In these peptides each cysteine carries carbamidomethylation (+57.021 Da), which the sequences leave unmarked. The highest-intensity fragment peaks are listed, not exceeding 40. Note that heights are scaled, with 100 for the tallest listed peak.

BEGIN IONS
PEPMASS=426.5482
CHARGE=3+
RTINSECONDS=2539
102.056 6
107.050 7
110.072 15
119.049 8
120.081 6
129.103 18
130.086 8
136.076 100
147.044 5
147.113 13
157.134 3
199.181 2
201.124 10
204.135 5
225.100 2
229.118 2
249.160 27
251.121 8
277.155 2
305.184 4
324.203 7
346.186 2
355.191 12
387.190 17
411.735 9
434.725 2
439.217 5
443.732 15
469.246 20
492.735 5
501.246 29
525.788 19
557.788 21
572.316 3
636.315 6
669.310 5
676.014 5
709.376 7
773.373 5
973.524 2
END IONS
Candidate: YLDIHERM(ox)GK
Est. probability: 0.99
Formula: C55H88N16O17S
Precursor error: -0.5 ppm
Protein: Mitochondrial import inner membrane translocase subunit Tim10 (TIMM10, P62072)
Position in protein: 58-67
Taxon: Homo sapiens
Precursor neutral mass: 1276.623 Da
Identified fragments:
ion	m/z
y1+	147.11
y2+	204.14
y5+	636.32
y6+	773.37
y6++	387.19
y7++	443.73
y8++	501.25
y9++	557.79
b2+	277.16
y1-H2O+	129.10
y1-NH3+	130.09
y5-CH4SO+	572.32
y6-CH4SO+	709.38
y6-CH4SO++	355.19
y7-CH4SO++	411.74
y7-H2O++	434.73
y8-CH4SO++	469.25
y8-NH3++	492.74
y9-CH4SO++	525.79
a2+	249.16
LD-CO internal	201.12
LD internal	229.12
imm. E	102.06
imm. H	110.07
imm. Y	136.08

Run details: The sample under study is from Homo sapiens. Recorded for this sample: method: Q Exactive, LC-MS/MS. Digestion: trypsin. Which fragmentation method? HCD.